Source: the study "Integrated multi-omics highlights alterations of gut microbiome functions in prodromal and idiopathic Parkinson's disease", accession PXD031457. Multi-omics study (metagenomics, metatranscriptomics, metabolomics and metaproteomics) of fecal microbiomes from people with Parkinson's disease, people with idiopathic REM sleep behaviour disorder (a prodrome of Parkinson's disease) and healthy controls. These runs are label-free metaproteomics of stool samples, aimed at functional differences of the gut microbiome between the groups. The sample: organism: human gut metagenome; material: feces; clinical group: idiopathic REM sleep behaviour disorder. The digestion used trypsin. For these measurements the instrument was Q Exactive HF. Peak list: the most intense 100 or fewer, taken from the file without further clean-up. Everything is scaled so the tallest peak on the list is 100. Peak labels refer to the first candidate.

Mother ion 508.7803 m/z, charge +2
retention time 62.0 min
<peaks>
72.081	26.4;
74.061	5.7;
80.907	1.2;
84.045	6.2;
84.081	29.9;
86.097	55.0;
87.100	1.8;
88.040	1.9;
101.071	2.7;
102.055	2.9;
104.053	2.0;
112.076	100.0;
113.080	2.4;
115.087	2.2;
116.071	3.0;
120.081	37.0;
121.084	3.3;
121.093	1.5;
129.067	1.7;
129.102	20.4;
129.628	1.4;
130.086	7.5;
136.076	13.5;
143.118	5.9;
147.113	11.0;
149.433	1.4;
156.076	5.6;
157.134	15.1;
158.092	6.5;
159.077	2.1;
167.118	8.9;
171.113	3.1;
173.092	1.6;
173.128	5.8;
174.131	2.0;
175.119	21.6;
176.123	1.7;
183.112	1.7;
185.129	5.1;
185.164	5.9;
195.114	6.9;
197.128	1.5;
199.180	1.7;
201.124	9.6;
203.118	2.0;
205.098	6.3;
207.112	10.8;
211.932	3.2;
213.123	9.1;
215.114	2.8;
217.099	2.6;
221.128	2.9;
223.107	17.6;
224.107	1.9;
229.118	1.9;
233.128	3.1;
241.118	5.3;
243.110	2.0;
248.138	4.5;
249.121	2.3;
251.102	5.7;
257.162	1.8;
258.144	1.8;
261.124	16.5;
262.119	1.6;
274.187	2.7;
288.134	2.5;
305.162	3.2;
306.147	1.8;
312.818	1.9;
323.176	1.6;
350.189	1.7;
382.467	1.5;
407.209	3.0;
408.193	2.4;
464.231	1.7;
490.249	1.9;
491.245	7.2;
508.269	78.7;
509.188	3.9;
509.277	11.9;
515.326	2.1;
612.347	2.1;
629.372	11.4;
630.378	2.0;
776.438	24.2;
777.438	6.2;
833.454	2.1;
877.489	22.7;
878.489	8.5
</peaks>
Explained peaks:
imm. V	72.081
imm. T	74.061
imm. Q-NH3	84.045
imm. L/I	86.097
imm. L/I iso1	87.100
imm. Q	101.071
a1	112.076
a1 iso1	113.080
imm. F	120.081
imm. F iso1	121.084
y1-NH3	158.092
y1	175.119
y1 iso1	176.123
a2	213.123
int. NQ-CO	215.114
int. TF-CO	221.128
b2-H2O	223.107
b2	241.118
int. NQ	243.110
int. TF	249.121
y2-NH3	257.162
int. FN	262.119
y2	274.187
y4	515.326
y5-NH3	612.347
y5	629.372
y5 iso1	630.378
y6	776.438
y6 iso1	777.438
y7	877.489
y7 iso1	878.489
Candidate peptides:
#1 (+42.01)-PTFNQLVR (prob. 99%)
Error: +1.0 ppm
Bond coverage: 6 of 7
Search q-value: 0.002
Observed mass: 1015.546 Da